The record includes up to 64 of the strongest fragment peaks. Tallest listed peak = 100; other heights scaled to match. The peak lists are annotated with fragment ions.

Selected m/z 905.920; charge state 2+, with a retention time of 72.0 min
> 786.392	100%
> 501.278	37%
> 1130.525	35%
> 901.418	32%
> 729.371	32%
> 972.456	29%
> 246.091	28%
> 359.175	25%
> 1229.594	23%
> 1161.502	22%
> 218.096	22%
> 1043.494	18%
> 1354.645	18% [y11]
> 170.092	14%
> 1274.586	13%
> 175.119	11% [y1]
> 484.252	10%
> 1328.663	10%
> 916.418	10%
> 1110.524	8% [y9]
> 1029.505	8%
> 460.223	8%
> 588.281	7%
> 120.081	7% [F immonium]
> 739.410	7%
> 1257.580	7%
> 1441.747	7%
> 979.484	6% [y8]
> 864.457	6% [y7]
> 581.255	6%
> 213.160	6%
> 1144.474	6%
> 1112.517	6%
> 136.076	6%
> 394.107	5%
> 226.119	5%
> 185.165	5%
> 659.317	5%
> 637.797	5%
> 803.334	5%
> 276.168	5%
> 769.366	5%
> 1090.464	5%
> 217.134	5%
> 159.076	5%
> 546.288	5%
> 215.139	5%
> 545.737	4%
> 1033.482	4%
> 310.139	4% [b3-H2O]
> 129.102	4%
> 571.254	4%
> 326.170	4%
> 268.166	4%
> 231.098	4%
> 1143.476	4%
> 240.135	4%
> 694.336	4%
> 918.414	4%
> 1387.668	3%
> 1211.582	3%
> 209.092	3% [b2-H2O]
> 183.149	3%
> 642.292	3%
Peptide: EPTEPFMDFINSEVR, 90%
Modified residues: none
Share of listed intensity explained: 9%
Bond coverage: 5 of 14
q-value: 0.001
Order not shown by the fragments: E1-E4, P5-F6, F9-V14

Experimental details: Digestion protease: trypsin. Instrument: Orbitrap Exploris 480, HCD.